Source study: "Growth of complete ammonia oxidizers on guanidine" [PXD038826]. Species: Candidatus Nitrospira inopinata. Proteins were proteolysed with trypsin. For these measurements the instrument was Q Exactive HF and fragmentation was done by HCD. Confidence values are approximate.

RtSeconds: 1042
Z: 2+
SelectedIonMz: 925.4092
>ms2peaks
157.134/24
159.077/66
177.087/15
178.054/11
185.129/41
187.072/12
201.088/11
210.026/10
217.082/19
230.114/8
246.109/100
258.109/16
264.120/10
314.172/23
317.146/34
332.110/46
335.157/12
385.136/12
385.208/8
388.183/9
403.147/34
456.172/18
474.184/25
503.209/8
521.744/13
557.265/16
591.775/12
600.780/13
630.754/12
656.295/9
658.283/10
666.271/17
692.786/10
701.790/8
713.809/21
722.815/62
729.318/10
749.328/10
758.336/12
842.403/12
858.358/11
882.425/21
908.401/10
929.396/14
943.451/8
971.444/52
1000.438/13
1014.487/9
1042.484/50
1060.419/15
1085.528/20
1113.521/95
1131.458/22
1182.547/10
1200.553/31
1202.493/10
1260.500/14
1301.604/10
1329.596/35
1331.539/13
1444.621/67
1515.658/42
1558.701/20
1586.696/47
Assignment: LAEAGDREEAASEDAASGT
Estimated confidence: 99%
Next best: none found
Molecular formula: C72H116N22O35
Calculated monoisotopic mass: 1848.7973 Da
Intensity explained: 79%
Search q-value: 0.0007
Protein match: DNA gyrase subunit A (gyrA, A0A0S4KRK0)
Neutral mass: 1848.804 Da
Residues whose order the peaks leave open: L1-A2, G5-E8, G18-T19
Fragment ions: 157.134 (a2), 159.077 (y2-H2O), 177.087 (y2), 185.129 (b2), 187.072 (internal-DA), 201.088 (internal-AE), 217.082 (internal-SE), 230.114 (internal-AAS), 246.109 (y3-H2O), 258.109 (internal-EAG), 264.120 (y3), 314.172 (b3), 317.146 (y4-H2O), 332.110 (internal-SED), 335.157 (y4), 385.208 (b4), 388.183 (y5-H2O), 403.147 (internal-ASED), 503.209 (y6-H2O), 521.744 (b10²⁺), 591.775 (b12-H2O²⁺), 600.780 (b12²⁺), 656.295 (b13-H2O²⁺), 713.809 (b14-H2O²⁺), 722.815 (b14²⁺), 749.328 (b15-H2O²⁺), 758.336 (b15²⁺), 842.403 (b8), 943.451 (a9), 971.444 (b9), 1014.487 (a10), 1042.484 (b10), 1085.528 (a11), 1113.521 (b11), 1182.547 (b12-H2O), 1200.553 (b12), 1301.604 (a13), 1329.596 (b13), 1444.621 (b14), 1515.658 (b15), 1558.701 (a16), 1586.696 (b16)